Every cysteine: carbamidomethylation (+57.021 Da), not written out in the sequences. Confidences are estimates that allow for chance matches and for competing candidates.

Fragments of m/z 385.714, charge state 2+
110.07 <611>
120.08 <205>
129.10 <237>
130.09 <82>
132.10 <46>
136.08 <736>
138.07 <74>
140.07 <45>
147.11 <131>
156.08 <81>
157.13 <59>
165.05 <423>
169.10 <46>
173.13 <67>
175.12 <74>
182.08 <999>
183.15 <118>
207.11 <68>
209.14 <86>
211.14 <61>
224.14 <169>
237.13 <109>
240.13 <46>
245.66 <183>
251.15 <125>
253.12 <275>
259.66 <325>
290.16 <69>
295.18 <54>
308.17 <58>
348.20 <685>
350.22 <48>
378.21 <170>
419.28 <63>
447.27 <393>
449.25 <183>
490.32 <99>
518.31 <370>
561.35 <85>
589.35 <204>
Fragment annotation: y1 +Y at 182.08, y2 +A at 253.12, b2 +PL at 211.14, b3 +H at 348.20, b4 +V at 447.27, b4++ at 224.14, b5 +A at 518.31, b5++ at 259.66, b6 +A at 589.35, b6++ at 295.18, a2 at 183.15, a4 at 419.28, a6 at 561.35, int(HV-CO) at 209.14, int(HV) at 237.13, int(LH) at 251.15, int(HVA) at 308.17, int(LHV) at 350.22, imm(H) at 110.07, imm(Y) at 136.08
Best match: PLHVAAY (fair, 80%) / anything else (speculative, 20%)

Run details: Sample conditions: run type: standard; material: synthetic tryptic peptide pool. MS/MS on Orbitrap Fusion ETD, fragmentation by HCD. The peptides are synthetic standards.